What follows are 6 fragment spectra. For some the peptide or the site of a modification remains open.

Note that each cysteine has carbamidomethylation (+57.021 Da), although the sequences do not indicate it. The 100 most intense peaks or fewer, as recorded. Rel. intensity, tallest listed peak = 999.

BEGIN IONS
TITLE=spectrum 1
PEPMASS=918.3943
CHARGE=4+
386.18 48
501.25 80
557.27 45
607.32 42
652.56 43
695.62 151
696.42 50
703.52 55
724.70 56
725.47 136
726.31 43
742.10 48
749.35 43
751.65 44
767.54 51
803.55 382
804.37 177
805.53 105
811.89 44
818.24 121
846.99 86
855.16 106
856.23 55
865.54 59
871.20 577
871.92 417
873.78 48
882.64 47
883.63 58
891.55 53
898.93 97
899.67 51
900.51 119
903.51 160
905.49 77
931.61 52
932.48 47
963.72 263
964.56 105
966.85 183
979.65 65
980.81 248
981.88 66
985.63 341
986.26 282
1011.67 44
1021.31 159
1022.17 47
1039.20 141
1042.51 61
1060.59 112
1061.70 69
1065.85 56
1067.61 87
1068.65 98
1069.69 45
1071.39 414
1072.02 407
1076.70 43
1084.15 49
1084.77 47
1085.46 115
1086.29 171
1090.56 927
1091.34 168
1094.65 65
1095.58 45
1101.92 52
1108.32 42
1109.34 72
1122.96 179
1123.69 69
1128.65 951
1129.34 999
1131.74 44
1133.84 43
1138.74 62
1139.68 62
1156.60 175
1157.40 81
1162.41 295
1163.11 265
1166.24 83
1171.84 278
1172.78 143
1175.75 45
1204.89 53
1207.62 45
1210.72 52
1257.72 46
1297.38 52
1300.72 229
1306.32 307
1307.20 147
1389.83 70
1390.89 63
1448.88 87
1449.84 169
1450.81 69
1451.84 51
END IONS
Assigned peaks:
607.32 → y6
803.55 → y8 +PV
931.61 → y9 +K
1207.62 → y11 +LY
1449.84 → y13 +IE
725.47 → y13²⁺
855.16 → y15²⁺ +VC
963.72 → y17²⁺ +GC
1021.31 → y18²⁺ +D
1085.46 → y19²⁺ +E
1171.84 → y21²⁺ +GD
1257.72 → y23²⁺ +GD
1306.32 → y24²⁺ +P
871.20 → y24³⁺
985.63 → y28³⁺
1071.39 → y30³⁺ +PC
1090.56 → y31³⁺ +G
1128.65 → y32³⁺ +D
557.27 → b5
1060.59 → b10
1042.51 → b10-H2O
1162.41 → y33³⁺ or y21-H2O²⁺
804.37 → y8+i
1061.70 → b10+i
1450.81 → y13+i
Proposed peptide: WTDGPCGGTKPGDGDEDGCVCIELYKPVCGADGK
Chance of being right: 0.99
Other contenders: n/a
PTMs: only the fixed ones | Protein: Kazal-like domain-containing protein (CHLRE_14g632450v5, A0A2K3CYT0) | Order not shown by the fragments: W1-T2, G7-K10, G12-D13, G14-D15, G18-C19, V20-C21, I22-E23, L24-Y25, P27-V28, C29-K34

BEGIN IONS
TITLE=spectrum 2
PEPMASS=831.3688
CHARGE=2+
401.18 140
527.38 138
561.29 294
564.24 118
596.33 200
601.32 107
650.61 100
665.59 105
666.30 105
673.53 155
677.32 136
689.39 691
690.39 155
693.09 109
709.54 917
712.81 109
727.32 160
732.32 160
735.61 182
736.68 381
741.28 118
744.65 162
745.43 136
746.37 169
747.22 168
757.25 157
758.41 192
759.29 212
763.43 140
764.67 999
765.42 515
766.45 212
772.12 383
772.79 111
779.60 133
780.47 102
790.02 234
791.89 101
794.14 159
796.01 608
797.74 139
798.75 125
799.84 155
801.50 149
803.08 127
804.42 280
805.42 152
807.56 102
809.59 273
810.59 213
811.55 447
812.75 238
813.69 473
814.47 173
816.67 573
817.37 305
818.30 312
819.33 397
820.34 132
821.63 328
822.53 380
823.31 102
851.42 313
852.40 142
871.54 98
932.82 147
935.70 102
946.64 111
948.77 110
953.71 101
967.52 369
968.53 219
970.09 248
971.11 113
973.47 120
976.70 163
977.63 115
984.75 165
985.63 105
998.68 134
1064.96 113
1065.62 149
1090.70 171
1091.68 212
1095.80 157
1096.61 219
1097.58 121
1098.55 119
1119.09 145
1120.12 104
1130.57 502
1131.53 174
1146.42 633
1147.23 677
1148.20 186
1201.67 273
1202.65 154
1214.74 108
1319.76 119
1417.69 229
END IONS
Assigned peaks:
401.18 → y3 +PER
561.29 → y4 +C
689.39 → y5 +K
804.42 → y6 +D
967.52 → y7 +Y
1130.57 → y8 +Y
1201.67 → y9 +A
601.32 → y9²⁺
1417.69 → y11 +SE
709.54 → y11²⁺
973.47 → b8
677.32 → b6-H2O
822.53 → precursor-H2O²⁺
690.39 → y5+i
805.42 → y6+i
968.53 → y7+i
1131.53 → y8+i
1202.65 → y9+i
Proposed peptide: MISEAYYDKCPER
Chance of being right: 0.99
Other contenders: n/a
PTMs: only the fixed ones | Protein: tRNA (adenine(58)-N(1))-methyltransferase non-catalytic subunit TRM6 (CHLRE_12g543100v5, A0A2K3D6S5) | Order not shown by the fragments: M1-I2, S3-E4, P11-R13

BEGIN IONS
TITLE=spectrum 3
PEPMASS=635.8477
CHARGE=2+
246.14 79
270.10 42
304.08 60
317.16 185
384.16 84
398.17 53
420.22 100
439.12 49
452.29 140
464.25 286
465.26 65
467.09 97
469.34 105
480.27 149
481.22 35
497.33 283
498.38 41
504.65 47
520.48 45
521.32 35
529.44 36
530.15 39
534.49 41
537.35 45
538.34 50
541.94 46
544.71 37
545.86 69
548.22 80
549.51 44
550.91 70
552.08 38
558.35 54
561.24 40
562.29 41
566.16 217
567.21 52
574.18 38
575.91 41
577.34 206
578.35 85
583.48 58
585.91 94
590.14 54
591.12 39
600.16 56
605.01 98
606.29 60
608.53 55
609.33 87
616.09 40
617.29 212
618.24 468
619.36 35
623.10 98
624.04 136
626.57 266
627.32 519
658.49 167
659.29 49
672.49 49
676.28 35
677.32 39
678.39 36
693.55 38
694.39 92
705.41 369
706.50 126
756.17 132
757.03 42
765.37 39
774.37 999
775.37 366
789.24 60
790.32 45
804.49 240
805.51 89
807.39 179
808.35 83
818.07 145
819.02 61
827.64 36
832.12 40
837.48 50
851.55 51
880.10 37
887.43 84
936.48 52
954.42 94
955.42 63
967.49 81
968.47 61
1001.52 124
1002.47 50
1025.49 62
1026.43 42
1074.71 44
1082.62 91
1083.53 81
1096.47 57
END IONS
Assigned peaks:
246.14 → y2 +AR
420.22 → y4 +SS
606.29 → y5 +W
677.32 → y6 +A
774.37 → y7 +P
887.43 → y8 +L
1001.52 → y9 +N
270.10 → b3 +LGV
384.16 → b4 +N
497.33 → b5 +L
851.55 → b8 +PAW
1025.49 → b10 +SS
1096.47 → b11 +A
1082.62 → y10-H2O
480.27 → b5-NH3
577.34 → b6-NH3
469.34 → a5
627.32 → precursor-H2O²⁺
481.22 → b5-NH3+i
498.38 → b5+i
578.35 → b6-NH3+i
775.37 → y7+i
1002.47 → y9+i
1026.43 → b10+i
Proposed peptide: LGVNLPAWSSAR
Chance of being right: 0.99
Other contenders: n/a
PTMs: none | Protein: SRCR domain-containing protein (CHLRE_04g219050v5, A0A2K3DU40) | Order not shown by the fragments: L1-V3

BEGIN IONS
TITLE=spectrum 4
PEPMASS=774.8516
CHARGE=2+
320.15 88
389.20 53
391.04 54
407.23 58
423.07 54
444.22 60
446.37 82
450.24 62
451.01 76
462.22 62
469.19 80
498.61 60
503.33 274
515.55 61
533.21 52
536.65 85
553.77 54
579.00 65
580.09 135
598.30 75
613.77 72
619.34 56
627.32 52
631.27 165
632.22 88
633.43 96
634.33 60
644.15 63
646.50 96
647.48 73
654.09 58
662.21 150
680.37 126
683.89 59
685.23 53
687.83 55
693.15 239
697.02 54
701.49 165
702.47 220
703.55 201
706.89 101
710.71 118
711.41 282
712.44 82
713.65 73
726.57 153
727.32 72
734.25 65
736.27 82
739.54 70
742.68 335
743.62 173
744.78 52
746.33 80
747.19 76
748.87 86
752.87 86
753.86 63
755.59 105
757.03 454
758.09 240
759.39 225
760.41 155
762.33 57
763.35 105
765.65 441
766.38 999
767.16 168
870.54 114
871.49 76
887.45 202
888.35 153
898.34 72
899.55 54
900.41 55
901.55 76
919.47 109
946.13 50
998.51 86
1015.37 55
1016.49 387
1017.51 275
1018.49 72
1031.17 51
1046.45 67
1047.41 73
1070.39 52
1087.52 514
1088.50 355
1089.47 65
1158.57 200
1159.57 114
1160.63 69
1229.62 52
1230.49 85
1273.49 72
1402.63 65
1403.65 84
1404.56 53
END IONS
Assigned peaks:
389.20 → y3 +LEK
446.37 → y4 +G
503.33 → y5 +G
631.27 → y6 +Q
759.39 → y7 +Q
887.45 → y8 +Q
1016.49 → y9 +E
1087.52 → y10 +A
1158.57 → y11 +A
1229.62 → y12 +A
746.33 → y14²⁺ +M[Oxidation]D
320.15 → b3 +GM[Oxidation]D
391.04 → b4 +A
462.22 → b5 +A
533.21 → b6 +A
662.21 → b7 +E
1046.45 → b10 +QQQ
1273.49 → b13 +GGL
1402.63 → b14 +E
998.51 → y9-H2O
644.15 → b7-H2O
900.41 → b9-H2O
762.33 → a8
765.65 → precursor-H2O²⁺
632.22 → y6+i
1017.51 → y9+i
1088.50 → y10+i
1159.57 → y11+i
Proposed peptide: GM[Oxidation]DAAAEQQQGGLEK
Chance of being right: 0.99
Other contenders: n/a
PTMs: oxidation on M2 | Protein: Large ribosomal subunit protein bL9c (CHLRE_06g307950v5, A0A2K3DRF9) | Order not shown by the fragments: M2-D3

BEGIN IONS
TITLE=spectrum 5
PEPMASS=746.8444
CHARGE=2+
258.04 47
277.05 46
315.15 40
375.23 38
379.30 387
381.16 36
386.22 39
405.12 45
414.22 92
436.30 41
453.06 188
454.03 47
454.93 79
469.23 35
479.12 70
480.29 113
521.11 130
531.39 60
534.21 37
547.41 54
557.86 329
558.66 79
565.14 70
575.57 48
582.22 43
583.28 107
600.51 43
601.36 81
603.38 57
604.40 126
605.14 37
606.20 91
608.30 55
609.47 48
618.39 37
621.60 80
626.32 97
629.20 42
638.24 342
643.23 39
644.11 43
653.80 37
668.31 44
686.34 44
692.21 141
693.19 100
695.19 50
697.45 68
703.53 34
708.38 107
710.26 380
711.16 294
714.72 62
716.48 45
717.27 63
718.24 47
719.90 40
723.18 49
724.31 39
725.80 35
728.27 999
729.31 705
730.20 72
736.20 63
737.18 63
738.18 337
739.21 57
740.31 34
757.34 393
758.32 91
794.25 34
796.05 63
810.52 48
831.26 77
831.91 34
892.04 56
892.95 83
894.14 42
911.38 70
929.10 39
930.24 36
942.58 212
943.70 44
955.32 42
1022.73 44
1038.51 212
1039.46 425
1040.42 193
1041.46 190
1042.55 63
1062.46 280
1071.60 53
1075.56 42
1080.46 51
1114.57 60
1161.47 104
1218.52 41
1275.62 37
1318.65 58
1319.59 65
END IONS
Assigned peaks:
375.23 → y3 +AER
531.39 → y4 +R
757.34 → y6 +PE
379.30 → y6²⁺
480.29 → y8²⁺ +SD
258.04 → b2 +AW
405.12 → b3 +F
534.21 → b4 +E
736.20 → b6 +SD
1318.65 → b11
1218.52 → y10-NH3
603.38 → b5-H2O
708.38 → a6
1161.47 → a10
738.18 → precursor-H2O²⁺
758.32 → y6+i
Proposed peptide: AWFESDPERAER
Chance of being right: 0.99
Other contenders: n/a
PTMs: none | Protein: 4-alpha-glucanotransferase (CHLRE_02g095126v5, A0A2K3E1T5) | Order not shown by the fragments: A1-W2, S5-D6, P7-E8, A10-E11

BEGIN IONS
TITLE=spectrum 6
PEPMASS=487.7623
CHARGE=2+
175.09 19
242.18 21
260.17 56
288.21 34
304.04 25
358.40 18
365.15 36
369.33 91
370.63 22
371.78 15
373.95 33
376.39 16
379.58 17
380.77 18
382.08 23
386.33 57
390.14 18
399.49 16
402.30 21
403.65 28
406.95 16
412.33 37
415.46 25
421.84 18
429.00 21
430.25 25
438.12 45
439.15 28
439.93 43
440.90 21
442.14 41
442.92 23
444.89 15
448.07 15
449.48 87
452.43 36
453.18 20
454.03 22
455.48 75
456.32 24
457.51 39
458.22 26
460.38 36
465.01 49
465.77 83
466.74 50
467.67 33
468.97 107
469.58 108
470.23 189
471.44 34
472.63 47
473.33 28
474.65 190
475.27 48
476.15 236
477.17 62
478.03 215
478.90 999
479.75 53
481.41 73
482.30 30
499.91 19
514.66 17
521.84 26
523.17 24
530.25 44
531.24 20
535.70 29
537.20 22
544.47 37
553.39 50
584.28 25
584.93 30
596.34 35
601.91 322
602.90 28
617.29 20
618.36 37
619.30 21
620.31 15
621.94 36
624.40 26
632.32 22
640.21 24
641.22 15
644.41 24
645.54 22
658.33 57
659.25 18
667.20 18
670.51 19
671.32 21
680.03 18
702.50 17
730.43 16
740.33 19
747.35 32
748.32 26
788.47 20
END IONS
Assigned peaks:
632.32 → y5
747.35 → y6 +D
644.41 → b7
478.90 → precursor-H2O²⁺
Proposed peptide: GVADPGFRR
Chance of being right: 0.60
Other contenders: none of these, 0.40

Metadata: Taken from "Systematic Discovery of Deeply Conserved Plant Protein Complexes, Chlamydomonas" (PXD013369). Origin (species): Chlamydomonas reinhardtii. Proteins were cut into peptides with trypsin. Fragment masses are of low resolution, good to about 0.5 m/z.